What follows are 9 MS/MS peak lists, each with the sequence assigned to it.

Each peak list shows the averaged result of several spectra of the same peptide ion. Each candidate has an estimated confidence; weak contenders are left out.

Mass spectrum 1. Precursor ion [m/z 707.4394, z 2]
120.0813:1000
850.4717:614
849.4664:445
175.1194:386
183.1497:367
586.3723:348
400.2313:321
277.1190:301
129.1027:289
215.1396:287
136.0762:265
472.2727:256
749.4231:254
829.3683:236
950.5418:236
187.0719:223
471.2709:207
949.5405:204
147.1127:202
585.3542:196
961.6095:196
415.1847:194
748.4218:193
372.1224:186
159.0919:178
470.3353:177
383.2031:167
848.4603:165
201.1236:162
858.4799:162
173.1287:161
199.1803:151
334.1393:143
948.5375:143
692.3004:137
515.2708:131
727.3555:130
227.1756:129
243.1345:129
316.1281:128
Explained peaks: y1 = 147.1127 | y4 = 470.3353 | y8 = 961.6095 | y10^2 = 586.3723 | b2 = 243.1345 | y1-H2O = 129.1027 | a2 = 215.1396 | imm. Y = 136.0762
Top hit: EIPITVYKPIIK (90%)
PTMs: none
Explained intensity: 19%

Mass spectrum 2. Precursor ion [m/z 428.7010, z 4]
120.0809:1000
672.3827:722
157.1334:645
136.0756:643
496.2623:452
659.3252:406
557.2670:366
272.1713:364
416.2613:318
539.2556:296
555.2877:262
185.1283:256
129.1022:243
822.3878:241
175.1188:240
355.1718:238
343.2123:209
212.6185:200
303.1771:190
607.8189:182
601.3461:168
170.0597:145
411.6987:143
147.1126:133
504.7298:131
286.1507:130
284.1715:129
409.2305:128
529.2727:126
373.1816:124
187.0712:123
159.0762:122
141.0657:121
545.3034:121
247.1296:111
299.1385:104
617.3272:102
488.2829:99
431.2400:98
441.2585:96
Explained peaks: y1 = 175.1188 | y2 = 272.1713 | y3 = 409.2305 | y4 = 496.2623 | y5 = 659.3252 | y6 = 822.3878 | y6^2 = 411.6987 | y8^2 = 504.7298 | b2 = 286.1507 | b3 = 373.1816 | b5 = 557.2670 | b3-H2O = 355.1718 | b5-H2O = 539.2556 | a5 = 529.2727 | internal GE-CO = 159.0762 | internal GE = 187.0712 | imm. F = 120.0809 | imm. Y = 136.0756
Top hit: ERSPSFGEYYSHPR (99%)
PTMs: none
Explained intensity: 53%
From protein: Catalase HPII (katE, P21179)

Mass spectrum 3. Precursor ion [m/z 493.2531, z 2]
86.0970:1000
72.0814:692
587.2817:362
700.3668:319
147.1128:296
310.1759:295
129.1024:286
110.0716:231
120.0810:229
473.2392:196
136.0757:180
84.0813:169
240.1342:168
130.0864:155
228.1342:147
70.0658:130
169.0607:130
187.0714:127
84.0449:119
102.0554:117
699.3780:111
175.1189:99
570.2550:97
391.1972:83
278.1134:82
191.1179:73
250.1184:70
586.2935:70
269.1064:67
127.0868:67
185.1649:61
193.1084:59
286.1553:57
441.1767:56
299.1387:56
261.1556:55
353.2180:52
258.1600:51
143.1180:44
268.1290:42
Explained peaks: y1 = 147.1128 | y2 = 310.1759 | y3 = 473.2392 | y4 = 587.2817 | y5 = 700.3668 | b2 = 187.0714 | y1-H2O = 129.1024 | y1-NH3 = 130.0864 | y4-NH3 = 570.2550 | b2-H2O = 169.0607 | b3-H2O = 268.1290 | a1 = 102.0554 | internal LN = 228.1342 | internal NY-CO = 250.1184 | internal NY = 278.1134 | internal LNY = 391.1972 | internal NYY = 441.1767 | imm. V = 72.0814 | imm. E-H2O = 84.0449 | imm. K-NH3 = 84.0813 | imm. L/I = 86.0970 | imm. Y = 136.0757
Top hit: EGVLNYYK (99%)
PTMs: none
Explained intensity: 75%
From protein: Fructose-bisphosphate aldolase class 2 (fbaA, P0AB71)

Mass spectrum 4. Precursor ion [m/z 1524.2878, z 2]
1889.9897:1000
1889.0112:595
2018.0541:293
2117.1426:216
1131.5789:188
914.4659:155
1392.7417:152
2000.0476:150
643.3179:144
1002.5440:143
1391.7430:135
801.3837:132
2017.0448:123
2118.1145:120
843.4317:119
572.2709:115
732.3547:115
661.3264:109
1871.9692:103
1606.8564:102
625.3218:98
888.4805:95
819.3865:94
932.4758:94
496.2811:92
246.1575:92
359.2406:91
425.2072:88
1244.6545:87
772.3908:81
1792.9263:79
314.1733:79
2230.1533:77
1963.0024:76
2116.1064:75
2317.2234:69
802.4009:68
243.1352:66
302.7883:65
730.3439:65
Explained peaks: y2 = 246.1575 | y3 = 359.2406 | y9 = 888.4805 | y10 = 1002.5440 | y11 = 1131.5789 | y12 = 1244.6545 | y13 = 1391.7430 | y18 = 1889.0112 | y19 = 2017.0448 | y20 = 2116.1064 | b2 = 243.1352 | b3 = 314.1733 | b6 = 661.3264 | b7 = 732.3547 | b8 = 819.3865 | b9 = 932.4758 | y18-NH3 = 1871.9692 | y19-NH3 = 2000.0476 | b4-H2O = 425.2072 | b5-H2O = 572.2709 | b6-H2O = 643.3179 | b8-H2O = 801.3837 | b9-H2O = 914.4659 | b8-H2O M+1 = 802.4009 | y13 M+1 = 1392.7417 | y18 M+1 = 1889.9897 | y19 M+1 = 2018.0541
Top hit: ELAEFAASLVQPGETIFIENGSSNALLAR (99%)
PTMs: none
Explained intensity: 78%
From protein: Uncharacterized HTH-type transcriptional regulator YciT (yciT, P76034)

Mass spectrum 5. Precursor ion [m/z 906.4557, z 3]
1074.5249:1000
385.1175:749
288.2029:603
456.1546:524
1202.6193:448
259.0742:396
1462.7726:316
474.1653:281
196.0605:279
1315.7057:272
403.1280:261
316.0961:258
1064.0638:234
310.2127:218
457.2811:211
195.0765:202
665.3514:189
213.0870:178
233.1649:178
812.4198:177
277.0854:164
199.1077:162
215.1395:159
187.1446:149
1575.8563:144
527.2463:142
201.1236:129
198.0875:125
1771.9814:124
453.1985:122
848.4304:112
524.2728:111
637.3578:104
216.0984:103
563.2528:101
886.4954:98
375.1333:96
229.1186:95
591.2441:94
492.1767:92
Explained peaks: y2 = 288.2029 | y7 = 848.4304 | y9 = 1074.5249 | y10 = 1202.6193 | y11 = 1315.7057 | y12 = 1462.7726 | y13 = 1575.8563 | y15 = 1771.9814 | y15^2 = 886.4954 | y18^2 = 1064.0638 | b2 = 277.0854 | b5 = 492.1767 | b6 = 591.2441 | b2-CH4SO = 213.0870 | b2-H2O = 259.0742 | b3-H2O = 316.0961 | b4-H2O = 403.1280 | b5-H2O = 474.1653 | b6-CH4SO = 527.2463 | a6 = 563.2528 | internal GSA-H2O = 198.0875 | internal DL-CO = 201.1236 | internal GSA = 216.0984 | internal DL = 229.1186 | internal PVL = 310.2127 | internal PEEP = 453.1985 | internal PVLF = 457.2811 | internal PEEPVL = 665.3514
Top hit: EM(ox)GSAVPEEPVLFIKPETALC(cam)DLR (99%)
PTMs: oxidation on M2 and carbamidomethylation on C21
Explained intensity: 69%
From protein: Oxaloacetate tautomerase YcgM (ycgM, P76004)

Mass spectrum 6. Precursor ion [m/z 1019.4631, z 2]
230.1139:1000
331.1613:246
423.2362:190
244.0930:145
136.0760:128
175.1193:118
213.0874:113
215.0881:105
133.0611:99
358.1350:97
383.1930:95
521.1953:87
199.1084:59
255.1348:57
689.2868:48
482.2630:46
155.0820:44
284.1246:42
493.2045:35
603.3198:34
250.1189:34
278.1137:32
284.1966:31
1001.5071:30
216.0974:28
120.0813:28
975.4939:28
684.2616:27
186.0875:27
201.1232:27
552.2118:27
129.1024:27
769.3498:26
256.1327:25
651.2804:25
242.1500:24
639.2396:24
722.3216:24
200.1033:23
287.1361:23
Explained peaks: y1 = 133.0611 | y2 = 230.1139 | y3 = 331.1613 | b2 = 244.0930 | b3 = 358.1350 | b4 = 521.1953 | b5 = 684.2616 | y2-NH3 = 213.0874 | a2 = 216.0974 | a4 = 493.2045 | internal NA = 186.0875 | internal TP = 199.1084 | internal VT = 201.1232 | internal NY-CO = 250.1189 | internal NY = 278.1137 | imm. Y = 136.0760
Top hit: DQNYYSVAVNAGYYVTPN (90%)
PTMs: none
Explained intensity: 66%
From protein: Protease 7 (ompT, P09169)

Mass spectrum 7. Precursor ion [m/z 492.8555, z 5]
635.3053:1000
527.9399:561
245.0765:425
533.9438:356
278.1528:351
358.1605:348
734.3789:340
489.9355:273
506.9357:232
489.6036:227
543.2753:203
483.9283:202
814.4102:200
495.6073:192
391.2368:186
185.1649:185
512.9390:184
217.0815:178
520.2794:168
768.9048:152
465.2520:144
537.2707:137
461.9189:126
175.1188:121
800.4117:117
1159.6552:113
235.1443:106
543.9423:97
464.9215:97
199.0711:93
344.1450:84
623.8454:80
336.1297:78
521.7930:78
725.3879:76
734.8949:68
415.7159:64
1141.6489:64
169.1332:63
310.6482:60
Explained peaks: y2 = 278.1528 | y3 = 391.2368 | y4 = 520.2794 | y5 = 635.3053 | y6 = 734.3789 | b2 = 217.0815 | b10 = 1159.6552 | b14^3 = 489.9355 | b15^2 = 814.4102 | b15^3 = 543.2753 | b2-H2O = 199.0711 | b3-H2O = 336.1297 | b5-H2O^2 = 310.6482 | b7-H2O^2 = 415.7159 | b8-H2O^2 = 465.2520 | b9-H2O^2 = 521.7930 | b10-H2O = 1141.6489 | b14-H2O^2 = 725.3879 | internal DE = 245.0765 | internal VDE = 344.1450 | internal DEL = 358.1605
Top hit: ESHQRPLVIVHGGGC(cam)VVDELMK (90%)
PTMs: carbamidomethylation on C15
Explained intensity: 58%
From protein: Acetylglutamate kinase (argB, P0A6C8)

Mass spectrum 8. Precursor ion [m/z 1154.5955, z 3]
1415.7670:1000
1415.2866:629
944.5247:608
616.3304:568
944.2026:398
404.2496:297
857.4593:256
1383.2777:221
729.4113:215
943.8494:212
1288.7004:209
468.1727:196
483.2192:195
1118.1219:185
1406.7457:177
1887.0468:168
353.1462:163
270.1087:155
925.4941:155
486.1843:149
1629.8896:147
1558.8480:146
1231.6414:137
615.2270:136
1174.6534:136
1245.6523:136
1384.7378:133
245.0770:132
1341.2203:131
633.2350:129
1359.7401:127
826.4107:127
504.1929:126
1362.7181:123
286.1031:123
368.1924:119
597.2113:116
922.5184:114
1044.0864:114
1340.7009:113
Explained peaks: y4 = 404.2496 | y6 = 616.3304 | y7 = 729.4113 | y11 = 1245.6523 | y14 = 1558.8480 | y15 = 1629.8896 | y18 = 1887.0468 | y20^2 = 1044.0864 | y24^2 = 1288.7004 | y27^2 = 1415.2866 | b5 = 504.1929 | b6 = 633.2350 | y27-CH4SO^2 = 1383.2777 | y27-NH3^2 = 1406.7457 | b3-H2O = 270.1087 | b5-H2O = 486.1843 | b6-H2O = 615.2270 | internal DE = 245.0770 | internal PGVN = 368.1924 | internal PGVND = 483.2192 | y27^2 M+1 = 1415.7670
Top hit: EASTDEPGVNDLFTVGTVASILQM(ox)LKLPDGTVK (90%)
PTMs: oxidation on M24
Explained intensity: 59%
From protein: Lon protease (lon, P0A9M0)

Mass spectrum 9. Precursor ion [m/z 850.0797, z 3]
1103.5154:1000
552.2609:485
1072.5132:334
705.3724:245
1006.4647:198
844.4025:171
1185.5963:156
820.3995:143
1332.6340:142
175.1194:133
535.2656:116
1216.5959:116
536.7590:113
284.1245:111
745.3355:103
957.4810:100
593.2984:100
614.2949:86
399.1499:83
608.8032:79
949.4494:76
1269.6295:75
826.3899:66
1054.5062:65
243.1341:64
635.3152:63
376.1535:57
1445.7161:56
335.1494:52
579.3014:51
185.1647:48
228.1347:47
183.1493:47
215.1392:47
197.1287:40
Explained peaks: y1 = 175.1194 | y2 = 335.1494 | y4 = 535.2656 | y6 = 705.3724 | y7 = 820.3995 | y8 = 949.4494 | y9 = 1006.4647 | y10 = 1103.5154 | y10^2 = 552.2609 | y11 = 1216.5959 | y11^2 = 608.8032 | b5 = 614.2949 | b6 = 745.3355 | b7 = 844.4025 | b8 = 957.4810 | b9 = 1072.5132 | b9^2 = 536.7590 | b10 = 1185.5963 | b10^2 = 593.2984 | b11 = 1332.6340 | b12 = 1445.7161 | b7-H2O = 826.3899 | b9-H2O = 1054.5062 | internal PGE = 284.1245 | internal DLM(ox) = 376.1535 | internal PGED = 399.1499
Top hit: ESFHLMVLDLM(ox)LPGEDGLSIC(cam)R (99%)
PTMs: oxidation on M11 and carbamidomethylation on C21
Explained intensity: 90%
From protein: DNA-binding dual transcriptional regulator OmpR (ompR, P0AA16)

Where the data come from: Taxon: Escherichia coli. The data were collected using HCD fragmentation.